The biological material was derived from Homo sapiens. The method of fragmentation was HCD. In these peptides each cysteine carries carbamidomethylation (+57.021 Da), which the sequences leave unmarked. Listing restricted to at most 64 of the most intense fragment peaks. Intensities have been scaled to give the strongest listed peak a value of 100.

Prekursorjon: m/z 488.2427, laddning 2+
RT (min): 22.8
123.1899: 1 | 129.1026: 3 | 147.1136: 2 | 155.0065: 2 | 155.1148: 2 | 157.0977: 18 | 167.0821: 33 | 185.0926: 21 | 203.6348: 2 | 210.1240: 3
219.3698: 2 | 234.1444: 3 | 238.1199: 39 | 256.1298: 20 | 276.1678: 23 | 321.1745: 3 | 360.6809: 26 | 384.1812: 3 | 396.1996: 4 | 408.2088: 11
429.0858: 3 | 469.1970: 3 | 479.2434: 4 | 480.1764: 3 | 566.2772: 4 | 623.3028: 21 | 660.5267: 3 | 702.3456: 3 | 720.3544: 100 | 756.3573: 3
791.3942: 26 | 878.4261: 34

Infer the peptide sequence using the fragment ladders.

With a charge of 2+, the precursor at m/z 488.2427 amounts to 974.471 Da as a neutral molecule.

y ladder from the C-terminus, baseline water + proton = 19.018:
y1 147.1136: +128.0958 = K
y2 234.1444: +87.0308 = S
y3 321.1745: +87.0301 = S
y4 408.2088: +87.0343 = S
y5 479.2434: +71.0346 = A
y6 566.2772: +87.0338 = S
y7 623.3028: +57.0256 = G
y8 720.3544: +97.0516 = P
y9 791.3942: +71.0398 = A
y10 878.4261: +87.0319 = S
MH+ - last y ion: 97.05 = P

b series (read from the N-terminus; start 1.007, a proton):
b2 185.0926: +184.0853 = possibly P + S (order not shown)
b3 256.1298: +71.0372 = A

The spectrum matches PSAPGSASSSK, whose calculated mass is 974.467 Da.

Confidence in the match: high, 99%
Peak labels: 129.1026 y1-H2O, 147.1136 y1, 157.0977 a2, 167.0821 b2-H2O, 185.0926 b2, 234.1444 y2, 238.1199 b3-H2O, 256.1298 b3, 321.1745 y3, 360.6809 y8^2, 396.1996 y9^2, 408.2088 y4, 479.2434 y5, 566.2772 y6, 623.3028 y7, 702.3456 y8-H2O, 720.3544 y8, 791.3942 y9, 878.4261 y10